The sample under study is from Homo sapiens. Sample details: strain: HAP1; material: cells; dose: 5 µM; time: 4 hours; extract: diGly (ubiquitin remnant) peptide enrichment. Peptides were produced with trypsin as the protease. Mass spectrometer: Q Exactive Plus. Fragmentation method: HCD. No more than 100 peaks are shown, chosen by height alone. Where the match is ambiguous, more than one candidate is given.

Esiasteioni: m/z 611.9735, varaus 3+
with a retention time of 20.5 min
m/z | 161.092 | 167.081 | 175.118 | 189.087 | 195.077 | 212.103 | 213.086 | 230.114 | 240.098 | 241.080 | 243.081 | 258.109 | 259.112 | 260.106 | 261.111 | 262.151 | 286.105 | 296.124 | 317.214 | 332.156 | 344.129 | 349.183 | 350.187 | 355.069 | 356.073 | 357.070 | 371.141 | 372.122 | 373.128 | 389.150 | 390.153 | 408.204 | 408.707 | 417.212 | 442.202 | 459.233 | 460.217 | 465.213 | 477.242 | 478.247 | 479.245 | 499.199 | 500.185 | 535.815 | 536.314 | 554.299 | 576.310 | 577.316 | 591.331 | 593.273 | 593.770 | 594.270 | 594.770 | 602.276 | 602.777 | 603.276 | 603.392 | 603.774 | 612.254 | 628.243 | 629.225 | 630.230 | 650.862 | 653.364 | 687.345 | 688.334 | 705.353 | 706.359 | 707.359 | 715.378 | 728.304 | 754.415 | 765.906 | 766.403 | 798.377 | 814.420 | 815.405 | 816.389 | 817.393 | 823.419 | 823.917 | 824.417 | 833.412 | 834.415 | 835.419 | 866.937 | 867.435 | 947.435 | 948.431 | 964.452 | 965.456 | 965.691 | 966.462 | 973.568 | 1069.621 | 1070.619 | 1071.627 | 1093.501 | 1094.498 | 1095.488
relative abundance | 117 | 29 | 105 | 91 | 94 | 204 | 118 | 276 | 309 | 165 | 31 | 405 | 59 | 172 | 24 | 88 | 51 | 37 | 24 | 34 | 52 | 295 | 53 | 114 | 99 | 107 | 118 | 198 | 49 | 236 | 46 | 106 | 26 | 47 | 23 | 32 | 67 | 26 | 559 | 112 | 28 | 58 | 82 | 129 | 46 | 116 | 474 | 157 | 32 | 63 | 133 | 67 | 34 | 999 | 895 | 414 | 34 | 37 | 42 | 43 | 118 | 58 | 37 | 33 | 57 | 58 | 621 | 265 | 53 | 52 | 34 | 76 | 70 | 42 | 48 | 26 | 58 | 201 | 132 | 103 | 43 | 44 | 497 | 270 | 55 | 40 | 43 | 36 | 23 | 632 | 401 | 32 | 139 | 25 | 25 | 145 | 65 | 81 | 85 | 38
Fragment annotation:
m/z 1070.619: y10+
m/z 535.815: y10++
m/z 161.092: a2+
m/z 554.299: y5+
m/z 823.419: y15++
m/z 189.087: b2+
m/z 754.415: y7+
m/z 765.906: y14++
m/z 1071.627: y10+ iso1
m/z 715.378: y13++
m/z 286.105: b3-H2O+
m/z 536.314: y10++ iso1
m/z 824.417: y15++ iso2
m/z 823.917: y15++ iso1
m/z 867.435: y16++ iso1
m/z 766.403: y14++ iso1
m/z 866.937: y16++
m/z 650.862: y12++
m/z 653.364: y6+
m/z 591.331: y11-H2O++
m/z 814.420: y15-H2O++
m/z 973.568: y9+
Assignment: TSDTETEPSK[+4.0251]TVSTANR[+6.0201]
Probability: 0.90
Not ruled out: none found
Mods: a SILAC label on K10 and a heavy SILAC label on R17 | Error: -0.6 ppm | Share of listed intensity explained: 11% | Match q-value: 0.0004 | Protein's organism: Homo sapiens